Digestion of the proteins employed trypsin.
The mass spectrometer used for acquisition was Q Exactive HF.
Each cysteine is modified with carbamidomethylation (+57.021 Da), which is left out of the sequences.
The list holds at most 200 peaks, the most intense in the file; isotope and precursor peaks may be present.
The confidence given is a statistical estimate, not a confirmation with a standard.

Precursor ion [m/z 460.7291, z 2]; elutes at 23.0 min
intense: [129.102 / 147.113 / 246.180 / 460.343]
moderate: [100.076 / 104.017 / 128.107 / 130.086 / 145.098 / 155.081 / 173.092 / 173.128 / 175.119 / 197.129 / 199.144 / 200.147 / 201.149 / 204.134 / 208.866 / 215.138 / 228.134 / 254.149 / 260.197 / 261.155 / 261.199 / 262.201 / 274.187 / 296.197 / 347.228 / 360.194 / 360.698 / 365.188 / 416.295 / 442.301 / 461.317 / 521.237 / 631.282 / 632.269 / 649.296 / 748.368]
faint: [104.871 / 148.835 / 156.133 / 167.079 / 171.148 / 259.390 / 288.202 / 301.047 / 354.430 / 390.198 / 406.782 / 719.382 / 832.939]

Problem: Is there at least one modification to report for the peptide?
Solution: No, nothing to report.

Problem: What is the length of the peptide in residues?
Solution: The peptide is 9 residues long.

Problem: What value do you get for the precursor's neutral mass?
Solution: The value is 919.444 Da, the product of (m/z − 1.00728) and 2.

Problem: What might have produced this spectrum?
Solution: ATVQMEGGK
P(correct): 99%
Alternative assignments: nothing close

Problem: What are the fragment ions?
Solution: 129.10 y1-H2O, 130.09 y1-NH3, 145.10 a2, 147.11 y1, 155.08 b2-H2O, 173.09 b2, 204.13 y2, 254.15 b3-H2O, 261.16 y3, 390.20 y4, 521.24 y5, 631.28 y6-H2O, 632.27 y6-NH3, 649.30 y6, 748.37 y7

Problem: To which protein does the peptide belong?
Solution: Gastrotropin (FABP6, P51161), residues 82 to 90.

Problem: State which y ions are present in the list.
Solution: y1, y2, y3, y4, y5, y6 and y7.